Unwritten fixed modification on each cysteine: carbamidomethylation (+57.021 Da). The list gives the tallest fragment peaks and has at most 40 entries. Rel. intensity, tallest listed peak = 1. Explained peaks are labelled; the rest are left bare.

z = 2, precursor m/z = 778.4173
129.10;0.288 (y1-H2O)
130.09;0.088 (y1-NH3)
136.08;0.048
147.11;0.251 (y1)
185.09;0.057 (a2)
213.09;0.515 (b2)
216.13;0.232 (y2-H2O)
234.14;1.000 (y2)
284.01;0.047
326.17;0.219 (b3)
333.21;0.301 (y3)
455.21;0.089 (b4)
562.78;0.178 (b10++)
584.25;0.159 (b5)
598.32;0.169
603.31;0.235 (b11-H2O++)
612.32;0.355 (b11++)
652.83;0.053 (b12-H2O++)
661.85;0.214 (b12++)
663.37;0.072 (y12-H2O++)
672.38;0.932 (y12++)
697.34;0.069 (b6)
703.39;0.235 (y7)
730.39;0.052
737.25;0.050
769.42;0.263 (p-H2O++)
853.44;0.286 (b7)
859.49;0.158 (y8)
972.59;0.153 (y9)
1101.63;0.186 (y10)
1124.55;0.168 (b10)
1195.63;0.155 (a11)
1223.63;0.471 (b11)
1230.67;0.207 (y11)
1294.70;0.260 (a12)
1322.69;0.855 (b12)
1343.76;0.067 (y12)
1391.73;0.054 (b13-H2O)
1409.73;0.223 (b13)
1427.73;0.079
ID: PDIEEIRPSSVVSK (confidence 0.99)
Modifications: none
Calculated mass: 1554.8253 Da
Error: -3.4 ppm
Bonds covered: 10 of 13
From protein: Kinesin-like protein KIF1B (KIF1B, O60333)
Location: 1691-1704
Taxon: Homo sapiens
Neutral mass: 1554.820 Da
Stretches of unproven order: P1-D2, P8-S10

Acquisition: The specimen is from Homo sapiens. Fragmentation | HCD.